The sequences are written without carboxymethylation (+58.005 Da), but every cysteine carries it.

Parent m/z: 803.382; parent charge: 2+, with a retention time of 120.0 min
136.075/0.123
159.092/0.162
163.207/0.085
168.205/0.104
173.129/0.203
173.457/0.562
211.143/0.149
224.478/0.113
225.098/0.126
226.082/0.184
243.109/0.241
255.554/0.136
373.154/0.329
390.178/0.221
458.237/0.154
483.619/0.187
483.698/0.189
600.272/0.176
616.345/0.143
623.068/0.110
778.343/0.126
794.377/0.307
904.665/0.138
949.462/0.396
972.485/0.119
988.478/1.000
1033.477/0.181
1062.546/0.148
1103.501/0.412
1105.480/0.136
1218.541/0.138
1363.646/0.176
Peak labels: 211.143 is PL internal; 225.098 is b2-H2O; 226.082 is b2-NH3; 243.109 is b2; 373.154 is b3-NH3; 390.178 is b3; 600.272 is b5-H2O; 778.343 is y6; 794.377 is p-H2O^2; 988.478 is y8; 1103.501 is y9; 1363.646 is y11
Leading candidate: QNFIDPLQNLCDK
Assignment confidence: 90%
PTMs: only the fixed ones | Backbone bonds with an ion: 5 of 12

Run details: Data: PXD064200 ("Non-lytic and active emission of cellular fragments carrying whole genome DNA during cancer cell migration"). This one is from Mus musculus. The protease here was trypsin. Measured on Orbitrap Fusion.